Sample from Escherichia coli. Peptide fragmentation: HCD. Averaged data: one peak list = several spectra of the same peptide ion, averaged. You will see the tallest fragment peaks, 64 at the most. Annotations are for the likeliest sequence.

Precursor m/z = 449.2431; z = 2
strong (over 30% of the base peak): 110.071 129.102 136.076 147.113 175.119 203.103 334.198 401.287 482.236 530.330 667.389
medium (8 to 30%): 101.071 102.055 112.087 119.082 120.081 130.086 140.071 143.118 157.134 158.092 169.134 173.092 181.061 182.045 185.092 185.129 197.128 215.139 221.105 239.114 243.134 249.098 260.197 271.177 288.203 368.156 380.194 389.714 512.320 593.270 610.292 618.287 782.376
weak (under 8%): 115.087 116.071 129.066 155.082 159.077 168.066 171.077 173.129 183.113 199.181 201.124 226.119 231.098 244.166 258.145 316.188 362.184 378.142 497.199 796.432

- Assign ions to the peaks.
  175.119 (y1), 288.203 (y2), 401.287 (y3), 530.330 (y4), 667.389 (y5), 334.198 (y5 2+), 796.432 (y6), 231.098 (b2), 368.156 (b3), 497.199 (b4), 362.184 (b6 2+), 158.092 (y1-NH3), 271.177 (y2-NH3), 512.320 (y4-H2O), 389.714 (y6-H2O 2+), 203.103 (a2), 215.139 (internal EI-CO), 243.134 (internal EI), 380.194 (internal HEI), 102.055 (imm. E), 110.071 (imm. H), 112.087 (imm. R-NH3)

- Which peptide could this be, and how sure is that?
  TEHEILR
Certainty: firm
Competing matches: none